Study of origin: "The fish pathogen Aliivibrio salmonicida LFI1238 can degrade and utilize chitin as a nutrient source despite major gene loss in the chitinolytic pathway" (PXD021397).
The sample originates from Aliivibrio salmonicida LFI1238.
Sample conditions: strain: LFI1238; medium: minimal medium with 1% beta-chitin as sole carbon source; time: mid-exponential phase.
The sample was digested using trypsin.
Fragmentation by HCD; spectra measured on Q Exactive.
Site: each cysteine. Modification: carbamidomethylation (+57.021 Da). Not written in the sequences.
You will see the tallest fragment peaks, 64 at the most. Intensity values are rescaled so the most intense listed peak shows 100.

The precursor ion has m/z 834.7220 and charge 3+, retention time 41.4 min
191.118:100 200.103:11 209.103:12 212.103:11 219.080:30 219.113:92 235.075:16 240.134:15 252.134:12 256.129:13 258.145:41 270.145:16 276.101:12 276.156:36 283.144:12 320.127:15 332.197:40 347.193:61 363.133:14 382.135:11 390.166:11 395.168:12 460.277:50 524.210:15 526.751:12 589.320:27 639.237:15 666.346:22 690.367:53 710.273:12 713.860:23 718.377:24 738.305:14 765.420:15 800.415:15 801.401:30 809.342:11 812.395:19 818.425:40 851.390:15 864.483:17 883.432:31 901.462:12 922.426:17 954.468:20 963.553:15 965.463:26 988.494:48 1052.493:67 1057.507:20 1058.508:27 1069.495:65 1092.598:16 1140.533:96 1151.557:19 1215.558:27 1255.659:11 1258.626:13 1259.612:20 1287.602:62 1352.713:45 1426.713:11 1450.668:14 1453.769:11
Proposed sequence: AFLVDEHAADAFYSM(ox)QTELAEK
Chance of being right: 99%
Next best: none in contention
Modified residues: oxidation on M15 | Theoretical neutral mass: 2501.1421 Da | Bond coverage: 16 of 21 | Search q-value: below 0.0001 | Protein match: Periplasmic chaperone PpiD (VSAL_I0823, B6EHK8) | Protein positions: 378-399 | Species: Aliivibrio salmonicida
Peak annotations: 276.156: y2 +EK | 347.193: y3 +A | 460.277: y4 +L | 589.320: y5 +E | 690.367: y6 +T | 818.425: y7 +Q | 965.463: y8 +M(ox) | 1052.493: y9 +S | 526.751: y9++ | 1215.558: y10 +Y | 219.113: b2 +AF | 332.197: b3 +L | 812.395: b7 | 883.432: b8 +A | 954.468: b9 +A | 1069.495: b10 +D | 1140.533: b11 +A | 1287.602: b12 +F | 1450.668: b13 +Y | 258.145: y2-H2O | 800.415: y7-H2O | 801.401: y7-NH3 | 901.462: y8-CH4SO | 988.494: y9-CH4SO | 1151.557: y10-CH4SO | 191.118: a2 | 1259.612: a12 | 209.103: internal-HA | 235.075: internal-SM(ox) | 276.101: internal-M(ox)Q | 363.133: internal-SM(ox)Q | 382.135: internal-DEH | 395.168: internal-HAAD